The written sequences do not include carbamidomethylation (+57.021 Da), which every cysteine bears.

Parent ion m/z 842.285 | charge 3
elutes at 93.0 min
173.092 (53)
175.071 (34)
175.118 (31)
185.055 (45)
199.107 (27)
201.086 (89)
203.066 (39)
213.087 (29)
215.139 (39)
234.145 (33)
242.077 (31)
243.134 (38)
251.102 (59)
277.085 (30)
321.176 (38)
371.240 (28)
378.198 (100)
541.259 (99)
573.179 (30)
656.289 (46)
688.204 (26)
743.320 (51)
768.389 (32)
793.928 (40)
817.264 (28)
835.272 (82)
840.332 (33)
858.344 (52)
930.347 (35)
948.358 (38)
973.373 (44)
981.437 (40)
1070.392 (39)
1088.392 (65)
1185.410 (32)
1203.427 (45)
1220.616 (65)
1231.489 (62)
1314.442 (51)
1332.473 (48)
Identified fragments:
378.198,y4+
541.259,y5+
835.272,b8-H3PO4+
1088.392,y10+
858.344,y8+
743.320,y7+
1314.442,y12-H2O+
1332.473,y12+
656.289,y6+
185.055,b2-H3PO4+
1203.427,y11+
973.373,y9+
203.066,internal SD
1070.392,y10-H2O+
321.176,y3+
948.358,b9-H3PO4+
175.071,internal SS
234.145,y2+
840.332,y8-H2O+
1185.410,y11-H2O+
242.077,b3-H3PO4+
277.085,internal M[Oxidation]E
573.179,b6-H3PO4+
688.204,b7-H3PO4+
Match: DS[Phospho]GSDEDFLM[Oxidation]EDDDDSDYGSSK
How sure: likely, 65%
Not ruled out: DSGS[Phospho]DEDFLM[Oxidation]EDDDDSDYGSSK (unlikely, 35%)
Observed mass: 2523.833 Da

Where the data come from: Species listed for the study: Macaca mulatta and Rattus norvegicus. The protease used was trypsin. For these measurements the instrument was Q Exactive.